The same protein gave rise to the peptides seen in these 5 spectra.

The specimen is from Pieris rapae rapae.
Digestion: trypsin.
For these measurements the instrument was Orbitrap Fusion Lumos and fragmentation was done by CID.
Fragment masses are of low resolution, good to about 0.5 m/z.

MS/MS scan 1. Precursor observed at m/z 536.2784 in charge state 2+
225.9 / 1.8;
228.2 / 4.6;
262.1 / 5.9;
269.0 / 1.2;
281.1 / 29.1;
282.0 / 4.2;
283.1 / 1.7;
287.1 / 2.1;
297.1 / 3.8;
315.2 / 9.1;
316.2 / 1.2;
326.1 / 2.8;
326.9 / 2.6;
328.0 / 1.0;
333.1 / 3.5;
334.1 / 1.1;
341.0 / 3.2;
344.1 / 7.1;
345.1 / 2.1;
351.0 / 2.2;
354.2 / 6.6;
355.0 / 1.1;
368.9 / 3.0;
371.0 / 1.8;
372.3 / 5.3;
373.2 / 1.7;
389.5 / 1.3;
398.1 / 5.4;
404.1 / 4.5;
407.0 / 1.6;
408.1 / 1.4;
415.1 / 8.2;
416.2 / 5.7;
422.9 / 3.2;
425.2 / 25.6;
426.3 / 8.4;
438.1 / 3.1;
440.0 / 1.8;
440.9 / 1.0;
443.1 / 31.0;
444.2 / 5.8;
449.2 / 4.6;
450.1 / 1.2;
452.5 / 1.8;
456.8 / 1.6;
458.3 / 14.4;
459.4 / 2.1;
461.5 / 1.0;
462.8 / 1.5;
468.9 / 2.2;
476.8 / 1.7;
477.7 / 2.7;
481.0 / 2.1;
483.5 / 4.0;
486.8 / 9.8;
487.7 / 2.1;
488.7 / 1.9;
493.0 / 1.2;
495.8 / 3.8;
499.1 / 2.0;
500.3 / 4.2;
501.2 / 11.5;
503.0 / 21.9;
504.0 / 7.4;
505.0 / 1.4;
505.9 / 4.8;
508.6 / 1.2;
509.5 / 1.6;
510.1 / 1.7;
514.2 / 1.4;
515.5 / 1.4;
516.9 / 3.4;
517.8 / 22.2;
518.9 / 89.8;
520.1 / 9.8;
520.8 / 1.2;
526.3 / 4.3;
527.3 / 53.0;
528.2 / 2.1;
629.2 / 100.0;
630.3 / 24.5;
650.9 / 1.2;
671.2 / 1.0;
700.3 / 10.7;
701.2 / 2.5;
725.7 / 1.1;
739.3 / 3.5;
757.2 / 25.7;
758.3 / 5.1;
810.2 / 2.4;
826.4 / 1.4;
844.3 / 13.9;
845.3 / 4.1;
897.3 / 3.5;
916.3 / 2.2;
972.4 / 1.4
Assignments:
262.1 → y2
333.1 → y3
404.1 → y4
629.2 → y6
700.3 → y7
757.2 → y8
844.3 → y9
458.3 → y10^2+
486.8 → y11^2+
443.1 → b6
297.1 → b4-18
425.2 → b6-18
287.1 → a4
344.1 → a5
415.1 → a6
315.2 → b4 or y6^2+
527.3 → precursor-18^2+
426.3 → b6-18 13C
444.2 → b6 13C
630.3 → y6 13C
701.2 → y7 13C
758.3 → y8 13C
845.3 → y9 13C
Top candidate: VGASGAPQAASR
Certainty: secure, 99%
Alternative assignments: none close

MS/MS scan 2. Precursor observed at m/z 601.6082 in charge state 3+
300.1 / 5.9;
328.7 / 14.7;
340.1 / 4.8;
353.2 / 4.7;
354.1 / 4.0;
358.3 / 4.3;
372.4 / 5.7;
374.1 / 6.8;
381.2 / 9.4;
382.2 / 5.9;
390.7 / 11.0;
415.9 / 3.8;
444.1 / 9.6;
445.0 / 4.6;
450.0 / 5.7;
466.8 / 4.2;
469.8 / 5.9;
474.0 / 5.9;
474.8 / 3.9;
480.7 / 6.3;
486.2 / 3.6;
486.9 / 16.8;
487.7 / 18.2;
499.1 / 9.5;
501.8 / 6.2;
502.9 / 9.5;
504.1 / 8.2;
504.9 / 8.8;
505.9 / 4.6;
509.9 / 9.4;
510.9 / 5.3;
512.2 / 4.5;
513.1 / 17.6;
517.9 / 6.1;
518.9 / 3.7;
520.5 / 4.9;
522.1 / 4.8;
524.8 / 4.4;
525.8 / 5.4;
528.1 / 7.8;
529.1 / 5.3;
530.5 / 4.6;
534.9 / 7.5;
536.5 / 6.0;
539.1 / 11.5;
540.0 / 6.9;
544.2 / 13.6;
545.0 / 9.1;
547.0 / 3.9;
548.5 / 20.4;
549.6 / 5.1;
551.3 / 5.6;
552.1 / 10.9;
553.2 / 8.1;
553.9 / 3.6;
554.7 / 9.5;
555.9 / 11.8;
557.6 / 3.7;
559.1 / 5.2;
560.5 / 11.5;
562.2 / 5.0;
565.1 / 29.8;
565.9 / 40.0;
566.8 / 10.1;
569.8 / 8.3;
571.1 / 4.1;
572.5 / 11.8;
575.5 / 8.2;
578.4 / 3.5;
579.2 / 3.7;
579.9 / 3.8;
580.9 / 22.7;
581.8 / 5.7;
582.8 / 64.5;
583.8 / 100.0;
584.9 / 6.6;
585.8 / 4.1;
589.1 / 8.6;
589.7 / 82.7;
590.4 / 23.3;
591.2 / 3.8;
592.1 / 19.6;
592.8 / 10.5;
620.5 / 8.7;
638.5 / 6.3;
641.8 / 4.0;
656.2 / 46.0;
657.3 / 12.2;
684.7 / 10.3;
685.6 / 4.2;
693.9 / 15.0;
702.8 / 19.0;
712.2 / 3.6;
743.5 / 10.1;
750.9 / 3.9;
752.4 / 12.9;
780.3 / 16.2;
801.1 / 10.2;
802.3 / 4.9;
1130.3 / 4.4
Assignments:
374.1 → y4
656.2 → y7
328.7 → y7^2+
415.9 → y9^2+
444.1 → y10^2+
580.9 → y13^2+
702.8 → y15^2+
752.4 → y16^2+
300.1 → b3
381.2 → b4-18
743.5 → y8 or y16-18^2+
657.3 → y7 13C
Top candidate: EAVVEDDSAGSSPNAAAGR
Certainty: secure, 99%
Alternative assignments: none close

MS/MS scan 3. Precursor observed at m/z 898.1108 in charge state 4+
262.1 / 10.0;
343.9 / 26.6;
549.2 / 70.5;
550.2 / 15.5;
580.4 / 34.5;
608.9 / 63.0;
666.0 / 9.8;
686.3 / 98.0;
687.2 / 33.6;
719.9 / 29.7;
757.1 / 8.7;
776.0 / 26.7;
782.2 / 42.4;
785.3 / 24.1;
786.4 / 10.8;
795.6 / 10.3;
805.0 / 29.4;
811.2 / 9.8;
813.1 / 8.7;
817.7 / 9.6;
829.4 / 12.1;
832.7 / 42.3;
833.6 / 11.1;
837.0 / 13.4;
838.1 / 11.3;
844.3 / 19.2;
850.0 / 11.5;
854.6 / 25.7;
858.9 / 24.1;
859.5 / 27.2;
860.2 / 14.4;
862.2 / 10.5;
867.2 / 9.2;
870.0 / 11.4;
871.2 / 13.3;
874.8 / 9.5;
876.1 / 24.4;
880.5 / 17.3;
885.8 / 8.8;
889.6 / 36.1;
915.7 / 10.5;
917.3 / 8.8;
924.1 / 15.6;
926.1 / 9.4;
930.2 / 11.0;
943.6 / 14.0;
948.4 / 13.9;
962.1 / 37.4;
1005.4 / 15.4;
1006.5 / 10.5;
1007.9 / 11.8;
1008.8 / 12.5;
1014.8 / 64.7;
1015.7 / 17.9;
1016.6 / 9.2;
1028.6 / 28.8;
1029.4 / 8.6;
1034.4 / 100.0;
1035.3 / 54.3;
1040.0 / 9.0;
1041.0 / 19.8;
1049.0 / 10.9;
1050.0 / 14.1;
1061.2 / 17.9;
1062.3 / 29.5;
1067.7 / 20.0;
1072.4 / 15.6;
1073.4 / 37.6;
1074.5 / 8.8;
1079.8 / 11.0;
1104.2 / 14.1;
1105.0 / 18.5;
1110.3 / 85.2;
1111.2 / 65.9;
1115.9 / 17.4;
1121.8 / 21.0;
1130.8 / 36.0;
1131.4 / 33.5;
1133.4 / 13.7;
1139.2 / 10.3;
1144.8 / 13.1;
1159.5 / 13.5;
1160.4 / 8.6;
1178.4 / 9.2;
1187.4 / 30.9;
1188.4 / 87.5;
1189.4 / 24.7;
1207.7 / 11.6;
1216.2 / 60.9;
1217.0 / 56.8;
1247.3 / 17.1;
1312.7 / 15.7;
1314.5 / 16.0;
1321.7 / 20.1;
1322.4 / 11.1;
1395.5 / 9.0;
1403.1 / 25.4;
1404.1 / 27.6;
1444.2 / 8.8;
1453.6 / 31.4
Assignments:
262.1 → y2
549.2 → y5
686.3 → y6
785.3 → y7
948.4 → y8
1005.4 → y9
1062.3 → y10
1159.5 → y11
580.4 → y11^2+
608.9 → y12^2+
889.6 → y25^3+
962.1 → y27^3+
1034.4 → y29^3+
867.2 → b8
1061.2 → b10
1247.3 → b12
1049.0 → b20^2+
1130.8 → b21^2+
1187.4 → b22^2+
1216.2 → b23^2+
1321.7 → b26^2+
1403.1 → b27^2+
1110.3 → b32^3+
924.1 → b18^2+ or b9
550.2 → y5 13C
687.2 → y6 13C
786.4 → y7 13C
1006.5 → y9 13C
1160.4 → y11 13C
Top candidate: TGSEDGC[Carbamidomethyl]C[Carbamidomethyl]GHGEADREGASYYNGPGGYVHGTESR
Certainty: secure, 99%
Alternative assignments: none close

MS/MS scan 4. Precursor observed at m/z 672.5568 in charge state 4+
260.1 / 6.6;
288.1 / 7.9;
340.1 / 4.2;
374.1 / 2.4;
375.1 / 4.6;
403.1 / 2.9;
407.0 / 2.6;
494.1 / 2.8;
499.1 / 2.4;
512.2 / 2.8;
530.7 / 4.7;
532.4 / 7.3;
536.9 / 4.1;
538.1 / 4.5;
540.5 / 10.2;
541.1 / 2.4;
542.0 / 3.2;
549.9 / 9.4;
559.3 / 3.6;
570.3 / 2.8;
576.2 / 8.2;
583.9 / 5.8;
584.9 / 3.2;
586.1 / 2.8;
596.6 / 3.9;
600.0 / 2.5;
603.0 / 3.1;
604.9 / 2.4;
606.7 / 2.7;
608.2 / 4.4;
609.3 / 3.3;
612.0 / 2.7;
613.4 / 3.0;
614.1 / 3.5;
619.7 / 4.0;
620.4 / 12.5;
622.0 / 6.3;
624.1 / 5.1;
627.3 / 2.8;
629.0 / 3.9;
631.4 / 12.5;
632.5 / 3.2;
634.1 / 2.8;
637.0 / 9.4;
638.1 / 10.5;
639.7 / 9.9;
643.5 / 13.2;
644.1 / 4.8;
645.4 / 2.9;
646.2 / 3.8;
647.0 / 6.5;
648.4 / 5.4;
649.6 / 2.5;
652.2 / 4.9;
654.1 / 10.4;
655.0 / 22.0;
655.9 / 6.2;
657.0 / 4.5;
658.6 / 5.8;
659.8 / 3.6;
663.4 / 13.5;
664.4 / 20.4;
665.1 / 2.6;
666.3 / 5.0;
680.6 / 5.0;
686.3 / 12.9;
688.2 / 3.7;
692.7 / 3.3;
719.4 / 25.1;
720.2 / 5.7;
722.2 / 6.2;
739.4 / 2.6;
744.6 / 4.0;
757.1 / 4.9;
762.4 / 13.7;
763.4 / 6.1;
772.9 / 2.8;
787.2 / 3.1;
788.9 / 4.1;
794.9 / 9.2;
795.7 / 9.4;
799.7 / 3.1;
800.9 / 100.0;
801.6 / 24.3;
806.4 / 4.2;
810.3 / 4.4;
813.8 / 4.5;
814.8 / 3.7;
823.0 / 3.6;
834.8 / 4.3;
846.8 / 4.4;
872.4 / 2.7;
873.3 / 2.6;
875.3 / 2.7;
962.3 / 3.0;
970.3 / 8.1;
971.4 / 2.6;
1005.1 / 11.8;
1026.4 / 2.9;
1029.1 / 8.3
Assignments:
576.2 → y17^3+
643.5 → y19^3+
1029.1 → y20^2+
800.9 → y23^3+
532.4 → b4
1005.1 → b18^2+
631.4 → b5 or y13^2+
Top candidate: TWDEVESDTHLIADHSGDAPHAAGR
Certainty: secure, 98%
Alternative assignments: none close

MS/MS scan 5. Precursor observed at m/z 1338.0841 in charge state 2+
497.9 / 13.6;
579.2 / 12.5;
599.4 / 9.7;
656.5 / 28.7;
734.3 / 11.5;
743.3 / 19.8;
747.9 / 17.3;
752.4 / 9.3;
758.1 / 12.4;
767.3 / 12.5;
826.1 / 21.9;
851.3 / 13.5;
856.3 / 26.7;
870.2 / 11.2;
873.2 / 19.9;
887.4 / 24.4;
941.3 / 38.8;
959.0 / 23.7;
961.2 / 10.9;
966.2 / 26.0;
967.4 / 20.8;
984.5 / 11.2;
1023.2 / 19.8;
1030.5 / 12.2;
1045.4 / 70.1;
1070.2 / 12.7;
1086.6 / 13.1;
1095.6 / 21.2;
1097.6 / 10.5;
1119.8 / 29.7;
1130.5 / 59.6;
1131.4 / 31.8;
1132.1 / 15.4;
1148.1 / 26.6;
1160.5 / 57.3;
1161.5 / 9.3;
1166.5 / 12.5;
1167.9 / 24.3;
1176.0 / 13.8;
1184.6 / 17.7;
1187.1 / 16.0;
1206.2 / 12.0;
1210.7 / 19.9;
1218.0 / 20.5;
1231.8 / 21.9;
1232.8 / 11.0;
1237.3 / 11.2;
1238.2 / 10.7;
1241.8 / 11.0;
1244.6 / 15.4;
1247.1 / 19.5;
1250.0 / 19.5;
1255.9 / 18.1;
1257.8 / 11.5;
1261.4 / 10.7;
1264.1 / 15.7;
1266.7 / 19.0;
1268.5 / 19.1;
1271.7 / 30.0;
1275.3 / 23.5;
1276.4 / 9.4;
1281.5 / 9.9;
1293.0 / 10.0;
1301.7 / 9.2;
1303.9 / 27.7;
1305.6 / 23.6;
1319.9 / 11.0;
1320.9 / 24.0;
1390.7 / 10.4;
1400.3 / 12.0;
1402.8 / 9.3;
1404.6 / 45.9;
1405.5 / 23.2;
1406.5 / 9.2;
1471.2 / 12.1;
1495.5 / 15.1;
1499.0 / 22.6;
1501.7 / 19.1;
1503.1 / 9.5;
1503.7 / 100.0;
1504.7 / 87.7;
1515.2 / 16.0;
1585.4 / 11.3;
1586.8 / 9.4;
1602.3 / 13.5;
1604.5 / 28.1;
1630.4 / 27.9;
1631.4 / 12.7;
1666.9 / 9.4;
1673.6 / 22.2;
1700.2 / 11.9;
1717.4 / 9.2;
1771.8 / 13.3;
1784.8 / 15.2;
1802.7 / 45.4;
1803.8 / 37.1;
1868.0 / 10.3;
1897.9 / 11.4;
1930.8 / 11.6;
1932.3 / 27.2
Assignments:
743.3 → y8
887.4 → y10
1045.4 → y12
1160.5 → y13
1275.3 → y14
1404.6 → y15
1503.7 → y16
752.4 → y16^2+
1673.6 → y18
1802.7 → y19
1930.8 → y20
966.2 → y20^2+
1030.5 → y21^2+
1130.5 → y23^2+
873.2 → b8
1271.7 → b12
1784.8 → y19-18
856.3 → b8-17
1161.5 → y13 13C
1276.4 → y14 13C
1405.5 → y15 13C
1504.7 → y16 13C
1803.8 → y19 13C
Top candidate: NGEDAEEKEAVVEDDSAGSSPNAAAGR
Certainty: secure, 99%
Alternative assignments: none close

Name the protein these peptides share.
Uncharacterized protein (A0A220K8J2).

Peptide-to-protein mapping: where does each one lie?
VGASGAPQAASR (9-20), TWDEVESDTHLIADHSGDAPHAAGR (21-45), NGEDAEEKEAVVEDDSAGSSPNAAAGR (138-164), EAVVEDDSAGSSPNAAAGR (146-164), TGSEDGCCGHGEADREGASYYNGPGGYVHGTESR (165-198).

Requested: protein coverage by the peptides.
Sequence coverage: 98/219 residues, 45%.